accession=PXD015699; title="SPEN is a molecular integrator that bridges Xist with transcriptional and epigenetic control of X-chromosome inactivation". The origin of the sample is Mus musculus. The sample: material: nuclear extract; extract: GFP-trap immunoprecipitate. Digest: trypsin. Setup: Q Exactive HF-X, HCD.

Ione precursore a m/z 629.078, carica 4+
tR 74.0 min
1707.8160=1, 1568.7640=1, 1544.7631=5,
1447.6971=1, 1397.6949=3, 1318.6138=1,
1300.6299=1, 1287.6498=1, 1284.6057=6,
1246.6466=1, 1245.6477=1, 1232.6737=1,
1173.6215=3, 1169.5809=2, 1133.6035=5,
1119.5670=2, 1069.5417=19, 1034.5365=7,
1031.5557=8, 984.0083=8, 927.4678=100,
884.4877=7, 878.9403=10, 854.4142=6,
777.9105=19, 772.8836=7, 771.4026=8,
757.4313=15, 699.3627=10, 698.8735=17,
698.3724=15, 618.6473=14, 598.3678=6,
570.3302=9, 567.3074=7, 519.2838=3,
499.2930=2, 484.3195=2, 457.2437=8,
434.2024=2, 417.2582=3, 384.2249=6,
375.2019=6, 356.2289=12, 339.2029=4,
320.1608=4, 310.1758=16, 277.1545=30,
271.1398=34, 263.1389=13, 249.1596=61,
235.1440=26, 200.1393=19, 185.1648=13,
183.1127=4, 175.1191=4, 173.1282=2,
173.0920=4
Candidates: {"IYVGNLPSDVREKDLEDLFYK": 0.95}
Theoretical neutral mass: 2512.2850 Da
Bonds covered: 10 of 20
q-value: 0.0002
Protein: Serine/arginine-rich splicing factor 9 (Srsf9, Q9D0B0)
Species: Mus musculus
Peak annotations: 310.1758 y2 | 457.2437 y3 | 570.3302 y4 | 777.9105 y12++ | 878.9403 y14++ | 618.6473 y15+++ | 984.0083 y16++ | 1069.5417 y18++ | 277.1545 b2 | 567.3074 b15+++ | 249.1596 a2 | 235.1440 internal YV-CO | 263.1389 internal YV | 271.1398 internal VGN | 320.1608 internal YVG | 384.2249 internal VGNL | 434.2024 internal YVGN
Likely also present: NLFILAYNYK (2+), giving 375.2019 b3 | 771.4026 y6 | 884.4877 y7 | 1031.5557 y8